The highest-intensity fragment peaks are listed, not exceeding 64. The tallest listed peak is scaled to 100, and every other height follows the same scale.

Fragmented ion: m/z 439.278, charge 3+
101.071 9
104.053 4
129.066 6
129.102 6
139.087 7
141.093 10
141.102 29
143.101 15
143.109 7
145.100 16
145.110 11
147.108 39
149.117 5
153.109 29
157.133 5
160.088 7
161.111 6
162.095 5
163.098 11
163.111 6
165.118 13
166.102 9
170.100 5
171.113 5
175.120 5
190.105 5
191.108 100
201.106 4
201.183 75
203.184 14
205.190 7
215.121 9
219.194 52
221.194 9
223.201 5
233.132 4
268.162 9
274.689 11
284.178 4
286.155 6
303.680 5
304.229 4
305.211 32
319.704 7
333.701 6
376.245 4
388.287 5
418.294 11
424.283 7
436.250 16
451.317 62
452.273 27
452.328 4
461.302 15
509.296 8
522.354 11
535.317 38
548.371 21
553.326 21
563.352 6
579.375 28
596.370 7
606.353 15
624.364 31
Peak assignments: y1 +K[iTRAQ8plex] = 451.32, y2 +A = 522.35, y3 +G = 579.38, b2 +[iTRAQ8plex]-FT = 553.33, b3 +A = 624.36, b2-H2O = 535.32, b3-H2O = 606.35, a1 = 424.28, a3 = 596.37, intact tag = 305.21
Proposed sequence: [iTRAQ8plex]-FTAIGAK[iTRAQ8plex]
Certainty: 99%
Runners-up: n/a
Molecular formula: C47[13C]14H102N14[15N]2O15
Bonds covered: 5 of 6
Source protein: ATP-dependent zinc metalloprotease FtsH (ftsH, B0JU71)
Protein's organism: Microcystis aeruginosa
Precursor neutral mass: 1314.812 Da
Order not shown by the fragments: F1-T2

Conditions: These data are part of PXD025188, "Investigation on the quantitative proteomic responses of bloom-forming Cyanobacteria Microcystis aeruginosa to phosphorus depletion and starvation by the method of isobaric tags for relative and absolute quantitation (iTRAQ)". Organism: Microcystis aeruginosa. Conditions of this sample: strain: FACHB-905; material: cells; medium: BG-11 with varied phosphorus; time: 7 days; mixed conditions: phosphorus 5.4 mg/L (2 replicates), 0.054 mg/L (3 replicates), 0 mg/L (3 replicates); fraction: SCX fraction 7. Enzyme used for proteolysis: trypsin. The spectra come from Q Exactive HF, and fragmentation was by HCD.